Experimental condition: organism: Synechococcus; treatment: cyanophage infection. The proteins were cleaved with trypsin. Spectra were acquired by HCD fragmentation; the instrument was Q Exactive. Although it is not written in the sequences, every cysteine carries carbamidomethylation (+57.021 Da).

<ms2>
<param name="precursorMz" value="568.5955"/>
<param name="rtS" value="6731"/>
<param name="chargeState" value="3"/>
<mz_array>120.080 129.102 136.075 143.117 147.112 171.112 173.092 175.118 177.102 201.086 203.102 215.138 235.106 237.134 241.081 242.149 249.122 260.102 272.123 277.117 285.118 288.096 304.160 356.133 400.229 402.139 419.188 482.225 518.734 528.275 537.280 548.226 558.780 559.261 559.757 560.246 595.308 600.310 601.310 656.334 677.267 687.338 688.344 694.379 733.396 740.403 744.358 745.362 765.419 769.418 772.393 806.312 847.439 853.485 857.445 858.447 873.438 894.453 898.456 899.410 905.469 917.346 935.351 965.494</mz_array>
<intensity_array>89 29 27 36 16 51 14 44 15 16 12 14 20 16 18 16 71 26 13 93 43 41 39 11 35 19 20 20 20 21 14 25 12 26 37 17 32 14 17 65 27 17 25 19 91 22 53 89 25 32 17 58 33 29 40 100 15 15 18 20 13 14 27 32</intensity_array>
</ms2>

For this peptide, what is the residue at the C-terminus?
Residue: arginine (R).

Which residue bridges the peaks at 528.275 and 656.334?
A gap of 128.059 fits glutamine (Q), residue mass 128.059.

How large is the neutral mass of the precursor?
Multiplying (m/z − 1.00728) by 3 gives a neutral mass of 1702.765 Da.

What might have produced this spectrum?
ERLEQLEEEEDER, 99%

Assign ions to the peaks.
175.118 -> y1; 304.160 -> y2; 419.188 -> y3; 548.226 -> y4; 677.267 -> y5; 806.312 -> y6; 935.351 -> y7; 528.275 -> b4; 656.334 -> b5; 769.418 -> b6; 898.456 -> b7; 917.346 -> y7-H2O
Apparently also in the isolation window: FELGSAEPQR, 2+, precursor 567.28. Ions: 277.117 -> b2; 400.229 -> y3; 600.310 -> y5; 687.338 -> y6; 744.358 -> y7; 857.445 -> y8